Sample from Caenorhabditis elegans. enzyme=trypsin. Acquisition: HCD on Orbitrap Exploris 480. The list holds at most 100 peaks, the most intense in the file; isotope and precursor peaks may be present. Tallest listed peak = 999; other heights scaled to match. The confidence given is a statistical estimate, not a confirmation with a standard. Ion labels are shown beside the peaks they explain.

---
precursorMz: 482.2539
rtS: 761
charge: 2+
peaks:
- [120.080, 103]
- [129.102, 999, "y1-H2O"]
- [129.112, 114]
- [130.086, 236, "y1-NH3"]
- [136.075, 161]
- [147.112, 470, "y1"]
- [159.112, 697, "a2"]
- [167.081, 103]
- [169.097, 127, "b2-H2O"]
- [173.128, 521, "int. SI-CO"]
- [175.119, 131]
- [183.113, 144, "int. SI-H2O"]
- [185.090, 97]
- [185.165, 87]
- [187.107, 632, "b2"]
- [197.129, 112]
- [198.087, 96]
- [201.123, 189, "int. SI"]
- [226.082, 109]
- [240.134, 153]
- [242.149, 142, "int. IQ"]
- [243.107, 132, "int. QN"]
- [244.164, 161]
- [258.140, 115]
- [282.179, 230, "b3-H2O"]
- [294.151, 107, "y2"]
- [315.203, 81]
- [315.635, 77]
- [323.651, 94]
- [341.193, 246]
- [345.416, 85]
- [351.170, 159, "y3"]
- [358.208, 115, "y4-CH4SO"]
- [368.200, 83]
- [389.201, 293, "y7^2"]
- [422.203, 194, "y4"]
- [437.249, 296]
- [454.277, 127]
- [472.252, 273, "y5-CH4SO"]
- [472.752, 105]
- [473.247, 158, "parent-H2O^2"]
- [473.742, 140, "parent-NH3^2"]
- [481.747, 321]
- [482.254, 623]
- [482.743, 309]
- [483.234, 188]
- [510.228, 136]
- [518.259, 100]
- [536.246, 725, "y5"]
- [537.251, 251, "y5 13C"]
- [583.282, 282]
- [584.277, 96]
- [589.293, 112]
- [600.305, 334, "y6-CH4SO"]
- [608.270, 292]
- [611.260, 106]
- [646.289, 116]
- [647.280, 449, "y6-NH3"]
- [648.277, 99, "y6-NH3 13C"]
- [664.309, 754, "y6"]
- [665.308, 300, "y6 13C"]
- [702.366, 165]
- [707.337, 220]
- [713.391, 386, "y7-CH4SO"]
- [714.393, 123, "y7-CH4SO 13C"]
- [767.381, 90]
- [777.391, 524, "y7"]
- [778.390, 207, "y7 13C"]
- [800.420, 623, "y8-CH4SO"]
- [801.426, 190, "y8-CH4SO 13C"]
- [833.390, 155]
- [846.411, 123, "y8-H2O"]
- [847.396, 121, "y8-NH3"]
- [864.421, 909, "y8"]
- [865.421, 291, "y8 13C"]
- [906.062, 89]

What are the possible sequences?
1. VSIQNAGM[Oxidation]K, 0.90

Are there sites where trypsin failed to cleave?
No missed cleavages.

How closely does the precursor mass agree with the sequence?
Calc. m/z 482.2500, error +8.0 ppm.

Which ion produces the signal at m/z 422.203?
m/z: 422.203 | Ion: y4 | Description: the last 4 residues (AGMK), charge 1+